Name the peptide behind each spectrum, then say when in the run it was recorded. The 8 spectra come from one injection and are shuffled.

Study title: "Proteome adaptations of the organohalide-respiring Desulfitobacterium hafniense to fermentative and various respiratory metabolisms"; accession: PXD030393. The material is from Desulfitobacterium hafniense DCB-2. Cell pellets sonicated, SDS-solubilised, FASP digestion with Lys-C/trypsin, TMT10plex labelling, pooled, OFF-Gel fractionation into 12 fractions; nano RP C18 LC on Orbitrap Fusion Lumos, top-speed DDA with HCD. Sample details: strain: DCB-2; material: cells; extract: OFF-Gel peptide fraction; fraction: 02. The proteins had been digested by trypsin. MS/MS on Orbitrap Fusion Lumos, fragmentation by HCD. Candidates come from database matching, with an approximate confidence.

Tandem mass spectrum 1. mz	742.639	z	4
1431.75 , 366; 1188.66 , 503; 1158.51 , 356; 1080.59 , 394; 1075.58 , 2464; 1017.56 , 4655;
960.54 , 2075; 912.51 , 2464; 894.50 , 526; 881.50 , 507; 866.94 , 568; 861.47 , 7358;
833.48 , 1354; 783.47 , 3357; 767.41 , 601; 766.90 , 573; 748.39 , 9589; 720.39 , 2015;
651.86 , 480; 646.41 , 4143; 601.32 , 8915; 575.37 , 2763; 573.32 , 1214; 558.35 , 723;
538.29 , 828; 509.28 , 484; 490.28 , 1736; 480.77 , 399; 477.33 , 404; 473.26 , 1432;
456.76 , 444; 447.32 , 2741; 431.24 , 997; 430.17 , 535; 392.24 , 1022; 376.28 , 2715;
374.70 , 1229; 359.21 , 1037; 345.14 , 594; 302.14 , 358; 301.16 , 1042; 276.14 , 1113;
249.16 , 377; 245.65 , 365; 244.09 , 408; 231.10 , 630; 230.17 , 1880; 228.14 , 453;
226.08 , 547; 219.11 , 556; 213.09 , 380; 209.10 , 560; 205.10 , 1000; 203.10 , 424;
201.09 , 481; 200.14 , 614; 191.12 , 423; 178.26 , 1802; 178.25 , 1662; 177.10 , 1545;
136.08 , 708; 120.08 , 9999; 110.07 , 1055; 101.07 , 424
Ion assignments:
immonium Q	101.07
immonium H	110.07
immonium F	120.08
immonium Y	136.08
GF-CO internal	177.10
FA-CO internal	191.12
NL-CO internal	200.14
AE internal	201.09
ET-CO internal	203.10
GF internal	205.10
HA internal	209.10
ET-H2O internal	213.09
FA internal	219.11
EN-H2O internal	226.08
NL internal	228.14
intact tag	230.17
ET internal	231.10
EN internal	244.09
QF internal	276.14
AET internal	302.14
TEN internal	345.14
b1	359.21
y1	376.28
y5^2	392.24
YEH internal	430.17
y2	447.32
y6^2	456.76
b2	473.26
y7^2	538.29
y3-NH3	558.35
a3	573.32
y3	575.37
b3	601.32
y4	646.41
y9^2	651.86
a4	720.39
b4	748.39
y11^2	766.90
y11^2+i	767.41
y5	783.47
a5	833.48
b5	861.47
y13^2	866.94
y6-H2O	894.50
y6	912.51
b6	960.54
b7	1017.56
y7	1075.58
y8	1188.66
y10	1431.75
What it could be:
1. [TMT6plex]-ENQFLVGFAAETENLYEHAQAK[TMT6plex] (prob. 99%)
Recorded at 116.4 min

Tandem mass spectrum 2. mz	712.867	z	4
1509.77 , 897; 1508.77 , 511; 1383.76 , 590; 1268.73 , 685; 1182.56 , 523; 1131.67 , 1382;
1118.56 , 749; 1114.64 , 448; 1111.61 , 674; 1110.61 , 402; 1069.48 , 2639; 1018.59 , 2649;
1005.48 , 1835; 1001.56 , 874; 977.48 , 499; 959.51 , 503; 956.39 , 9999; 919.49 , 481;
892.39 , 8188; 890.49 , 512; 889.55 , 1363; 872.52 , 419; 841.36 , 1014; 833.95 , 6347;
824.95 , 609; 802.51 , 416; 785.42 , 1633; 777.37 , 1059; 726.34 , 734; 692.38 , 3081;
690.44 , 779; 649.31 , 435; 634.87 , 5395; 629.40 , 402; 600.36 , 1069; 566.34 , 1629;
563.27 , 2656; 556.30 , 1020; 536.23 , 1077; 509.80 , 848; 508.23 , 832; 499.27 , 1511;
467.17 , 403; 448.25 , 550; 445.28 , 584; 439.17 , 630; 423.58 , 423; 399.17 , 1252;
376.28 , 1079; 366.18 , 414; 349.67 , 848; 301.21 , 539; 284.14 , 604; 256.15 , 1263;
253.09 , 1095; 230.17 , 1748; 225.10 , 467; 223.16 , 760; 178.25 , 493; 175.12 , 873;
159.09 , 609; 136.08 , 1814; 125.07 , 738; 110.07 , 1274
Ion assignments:
immonium H	110.07
immonium Y	136.08
immonium W	159.09
y1	175.12
DH-CO internal	225.10
intact tag	230.17
DH internal	253.09
PW-CO internal	256.15
PW internal	284.14
b1	301.21
DHI internal	366.18
PWD internal	399.17
y9^3	423.58
WDH internal	439.17
y6^2	445.28
b2	448.25
b3-CH4SO	499.27
y7^2	509.80
PWDH internal	536.23
y12^3	556.30
b3	563.27
y8^2	566.34
y3-NH3	629.40
y9^2	634.87
PWDHI internal	649.31
y10^2	692.38
b4	726.34
b5-CH4SO	777.37
y11^2	785.42
y5	802.51
y12-H2O^2	824.95
y12^2	833.95
b5	841.36
y6-NH3	872.52
y6	889.55
y13^2	890.49
b6-CH4SO	892.39
b6	956.39
y7-NH3	1001.56
b7-CH4SO	1005.48
y7	1018.59
b7	1069.48
y8-NH3	1114.64
b8-CH4SO	1118.56
y8	1131.67
b8	1182.56
y9	1268.73
y10	1383.76
What it could be:
1. [TMT6plex]-AM[Oxidation]DYDDILPWDHIESGVNK[TMT6plex]R (prob. 99%)
Recorded at 95.7 min

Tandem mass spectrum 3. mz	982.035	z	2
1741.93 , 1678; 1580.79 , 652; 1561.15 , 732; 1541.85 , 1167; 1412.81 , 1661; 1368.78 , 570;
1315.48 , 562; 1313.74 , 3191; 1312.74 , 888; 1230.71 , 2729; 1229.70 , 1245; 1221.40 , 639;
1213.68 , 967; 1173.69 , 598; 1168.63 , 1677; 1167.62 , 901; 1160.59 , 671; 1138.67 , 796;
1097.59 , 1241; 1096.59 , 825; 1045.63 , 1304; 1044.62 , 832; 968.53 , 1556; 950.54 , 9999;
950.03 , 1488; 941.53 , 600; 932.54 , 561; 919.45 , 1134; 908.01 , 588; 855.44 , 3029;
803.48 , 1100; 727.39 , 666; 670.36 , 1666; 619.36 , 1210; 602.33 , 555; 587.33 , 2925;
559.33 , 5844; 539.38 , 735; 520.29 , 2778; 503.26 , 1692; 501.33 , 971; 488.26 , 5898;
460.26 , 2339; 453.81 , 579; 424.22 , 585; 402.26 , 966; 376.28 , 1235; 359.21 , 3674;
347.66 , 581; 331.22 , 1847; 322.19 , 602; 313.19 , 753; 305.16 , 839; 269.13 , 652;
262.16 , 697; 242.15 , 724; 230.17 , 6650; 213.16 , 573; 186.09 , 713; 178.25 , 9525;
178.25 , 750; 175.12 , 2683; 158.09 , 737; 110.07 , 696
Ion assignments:
y1-NH3	158.09
y1	175.12
intact tag	230.17
y2-NH3	305.16
LQA internal	313.19
y2	322.19
a1	331.22
b1	359.21
a2	460.26
b2	488.26
y4-NH3	503.26
y4	520.29
a3	559.33
b3	587.33
y5-NH3	602.33
y5	619.36
b4-CH4SO	670.36
b5-CH4SO	727.39
y7	803.48
b6-CH4SO	855.44
b6	919.45
parent-CH4SO^2	950.03
b7-CH4SO	968.53
y9	1044.62
b8-CH4SO	1096.59
b8	1160.59
b9-CH4SO	1167.62
y11	1229.70
y12-CH4SO	1312.74
What it could be:
1. [TMT6plex]-EEVM[Oxidation]GQLQAIVPTFR (prob. 99%)
Recorded at 100.2 min

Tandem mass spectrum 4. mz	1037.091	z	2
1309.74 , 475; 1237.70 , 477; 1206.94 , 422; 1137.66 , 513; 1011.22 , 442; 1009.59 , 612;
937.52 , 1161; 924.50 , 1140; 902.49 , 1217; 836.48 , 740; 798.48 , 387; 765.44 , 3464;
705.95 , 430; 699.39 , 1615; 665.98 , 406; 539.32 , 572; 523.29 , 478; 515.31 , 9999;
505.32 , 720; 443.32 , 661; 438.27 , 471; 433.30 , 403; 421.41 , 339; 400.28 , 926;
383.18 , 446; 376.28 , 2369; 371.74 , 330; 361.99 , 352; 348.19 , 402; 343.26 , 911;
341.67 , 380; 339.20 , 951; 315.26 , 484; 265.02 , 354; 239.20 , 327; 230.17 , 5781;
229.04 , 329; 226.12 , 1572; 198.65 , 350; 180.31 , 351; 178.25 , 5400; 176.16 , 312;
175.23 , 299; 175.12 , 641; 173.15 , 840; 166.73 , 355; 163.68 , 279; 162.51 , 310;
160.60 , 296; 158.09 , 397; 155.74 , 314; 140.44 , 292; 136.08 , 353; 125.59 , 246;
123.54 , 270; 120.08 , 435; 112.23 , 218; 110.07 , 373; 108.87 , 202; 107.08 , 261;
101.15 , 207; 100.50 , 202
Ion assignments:
immonium Y	136.08
PQ internal	226.12
intact tag	230.17
a1	315.26
PQL internal	339.20
b1	343.26
y1	376.28
b2	400.28
PQLV internal	438.27
y2	505.32
b3	515.31
PSPQL internal	523.29
PQLVT internal	539.32
b5	699.39
y4	765.44
y5	836.48
b7	924.50
y6	937.52
b10	1237.70
What it could be:
1. [TMT6plex]-LGDPSPQLVTAPYEK[TMT6plex] (prob. 99%)
Recorded at 92.7 min

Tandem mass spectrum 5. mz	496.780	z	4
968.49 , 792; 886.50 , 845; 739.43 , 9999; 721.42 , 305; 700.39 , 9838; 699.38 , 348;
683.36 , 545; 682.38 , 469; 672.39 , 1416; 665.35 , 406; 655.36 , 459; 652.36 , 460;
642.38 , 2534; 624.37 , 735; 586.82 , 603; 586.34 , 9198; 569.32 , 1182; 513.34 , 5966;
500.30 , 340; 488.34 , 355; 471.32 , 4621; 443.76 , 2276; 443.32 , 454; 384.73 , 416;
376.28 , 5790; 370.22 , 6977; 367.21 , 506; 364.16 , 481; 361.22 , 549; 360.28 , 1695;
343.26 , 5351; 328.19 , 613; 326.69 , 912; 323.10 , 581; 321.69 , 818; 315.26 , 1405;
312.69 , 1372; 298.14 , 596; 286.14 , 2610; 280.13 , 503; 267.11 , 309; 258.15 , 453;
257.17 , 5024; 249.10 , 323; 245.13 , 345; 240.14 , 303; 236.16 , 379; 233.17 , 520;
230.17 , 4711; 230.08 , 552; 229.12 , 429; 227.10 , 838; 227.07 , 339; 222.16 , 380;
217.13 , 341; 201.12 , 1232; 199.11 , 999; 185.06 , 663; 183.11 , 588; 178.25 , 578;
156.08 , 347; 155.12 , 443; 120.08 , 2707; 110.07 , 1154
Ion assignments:
immonium H	110.07
immonium F	120.08
PE-CO internal	199.11
DI-CO internal	201.12
FP-CO internal	217.13
PE internal	227.10
DI internal	229.12
DN internal	230.08
intact tag	230.17
FP internal	245.13
EH-H2O internal	249.10
y2^2	257.17
EH internal	267.11
IGD internal	286.14
y3-H2O^2	312.69
a1	315.26
y3^2	321.69
b1	343.26
y4-H2O^2	361.22
PEH internal	364.16
y4^2	370.22
y1	376.28
a2	443.32
y5^2	443.76
b2	471.32
y6^2	500.30
y2	513.34
b3-NH3	569.32
b3	586.34
y3-H2O	624.37
y3	642.38
a4	672.39
b4-H2O	682.38
b4-NH3	683.36
b4	700.39
y4-H2O	721.42
y4	739.43
y5	886.50
b7-NH3	968.49
What it could be:
1. [TMT6plex]-LQDNIGDIFPEHK[TMT6plex] (prob. 99%)
Recorded at 94.1 min

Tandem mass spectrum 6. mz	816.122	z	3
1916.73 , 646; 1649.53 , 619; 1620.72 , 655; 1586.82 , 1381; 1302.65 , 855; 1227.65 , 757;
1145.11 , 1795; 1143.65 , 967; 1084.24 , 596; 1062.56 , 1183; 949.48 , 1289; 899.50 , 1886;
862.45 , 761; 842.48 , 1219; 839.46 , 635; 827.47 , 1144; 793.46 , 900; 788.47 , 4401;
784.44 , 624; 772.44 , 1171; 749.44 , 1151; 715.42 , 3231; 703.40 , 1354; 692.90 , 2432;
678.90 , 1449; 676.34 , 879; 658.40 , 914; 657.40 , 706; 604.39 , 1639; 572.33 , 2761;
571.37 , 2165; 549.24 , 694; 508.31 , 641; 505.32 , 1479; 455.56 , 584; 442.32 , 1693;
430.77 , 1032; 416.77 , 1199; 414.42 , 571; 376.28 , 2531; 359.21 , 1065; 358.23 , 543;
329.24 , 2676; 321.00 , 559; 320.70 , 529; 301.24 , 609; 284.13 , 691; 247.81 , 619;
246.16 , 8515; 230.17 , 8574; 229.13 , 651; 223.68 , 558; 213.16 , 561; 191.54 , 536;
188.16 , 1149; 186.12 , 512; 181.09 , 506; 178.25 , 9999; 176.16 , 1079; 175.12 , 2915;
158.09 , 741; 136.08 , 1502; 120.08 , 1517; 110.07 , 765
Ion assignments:
y1-NH3	158.09
y1	175.12
y2-NH3	229.13
intact tag	230.17
y2	246.16
PGE internal	284.13
b1	359.21
b4^2	430.77
b7^2	572.33
y6	676.34
b9^2	692.90
b10^2	749.44
b11-NH3^2	784.44
b12-H2O^2	827.47
y8	862.45
y9	949.48
y10	1062.56
b7	1143.65
y15	1586.82
What it could be:
1. [TMT6plex]-EGSK[TMT6plex]PGELQISSVALMDAR (prob. 99%)
Recorded at 90.3 min

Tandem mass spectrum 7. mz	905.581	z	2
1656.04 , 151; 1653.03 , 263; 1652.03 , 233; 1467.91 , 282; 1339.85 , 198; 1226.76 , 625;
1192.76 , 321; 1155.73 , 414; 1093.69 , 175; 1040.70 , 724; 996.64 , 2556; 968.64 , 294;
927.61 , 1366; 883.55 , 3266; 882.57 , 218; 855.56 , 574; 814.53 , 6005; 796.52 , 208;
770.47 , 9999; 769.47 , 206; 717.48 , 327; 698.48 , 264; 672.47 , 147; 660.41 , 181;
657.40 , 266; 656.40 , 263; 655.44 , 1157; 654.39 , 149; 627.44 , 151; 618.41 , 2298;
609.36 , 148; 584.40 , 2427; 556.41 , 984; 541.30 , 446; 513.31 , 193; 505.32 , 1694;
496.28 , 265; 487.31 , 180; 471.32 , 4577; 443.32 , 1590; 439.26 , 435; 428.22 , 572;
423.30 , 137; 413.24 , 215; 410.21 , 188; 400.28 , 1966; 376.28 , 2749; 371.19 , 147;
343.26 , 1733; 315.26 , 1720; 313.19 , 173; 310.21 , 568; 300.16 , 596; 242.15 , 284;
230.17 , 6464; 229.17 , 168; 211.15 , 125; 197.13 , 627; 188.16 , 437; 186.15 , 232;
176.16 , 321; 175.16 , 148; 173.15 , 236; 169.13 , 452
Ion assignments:
PV-CO internal	169.13
PV internal	197.13
LP internal	211.15
intact tag	230.17
GAI internal	242.15
IAD internal	300.16
LPV internal	310.21
GAIA internal	313.19
a1	315.26
b1	343.26
AIAD internal	371.19
y1	376.28
b2	400.28
IADI internal	413.24
ILPV internal	423.30
DILP internal	439.26
a3	443.32
b3	471.32
y2-H2O	487.31
y2	505.32
a4	556.41
b4	584.40
y3	618.41
a5	627.44
b5	655.44
y4	717.48
b6	770.47
y5-H2O	796.52
y5	814.53
a7	855.56
b7	883.55
y6	927.61
a8	968.64
b8	996.64
y7	1040.70
b9	1093.69
y8	1155.73
b10	1192.76
y9	1226.76
y10	1339.85
y12	1467.91
What it could be:
1. [TMT6plex]-IGAIADILPVLEK[TMT6plex] (prob. 99%)
Recorded at 125.2 min

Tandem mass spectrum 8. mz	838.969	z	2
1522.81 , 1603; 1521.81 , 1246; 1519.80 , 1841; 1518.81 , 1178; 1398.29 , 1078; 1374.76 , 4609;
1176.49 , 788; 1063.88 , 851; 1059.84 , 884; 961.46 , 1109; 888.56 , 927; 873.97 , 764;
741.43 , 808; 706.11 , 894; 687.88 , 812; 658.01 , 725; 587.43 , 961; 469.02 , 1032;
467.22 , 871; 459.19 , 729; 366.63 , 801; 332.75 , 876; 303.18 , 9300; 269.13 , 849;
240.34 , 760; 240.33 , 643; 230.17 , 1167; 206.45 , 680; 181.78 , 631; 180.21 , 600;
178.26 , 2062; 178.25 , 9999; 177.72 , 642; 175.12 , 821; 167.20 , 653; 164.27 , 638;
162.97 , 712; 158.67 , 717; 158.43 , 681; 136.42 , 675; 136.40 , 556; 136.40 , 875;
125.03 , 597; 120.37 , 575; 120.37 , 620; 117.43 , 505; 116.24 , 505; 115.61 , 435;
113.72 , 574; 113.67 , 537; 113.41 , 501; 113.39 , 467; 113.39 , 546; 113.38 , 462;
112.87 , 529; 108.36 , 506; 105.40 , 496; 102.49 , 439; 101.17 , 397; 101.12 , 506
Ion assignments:
y1	175.12
intact tag	230.17
y2	303.18
b1	587.43
b8^2	687.88
b4	888.56
y8	961.46
b8	1374.76
What it could be:
1. [TMT6plex]-K[TMT6plex]ETALEEDQR (prob. 98%)
Recorded at 55.0 min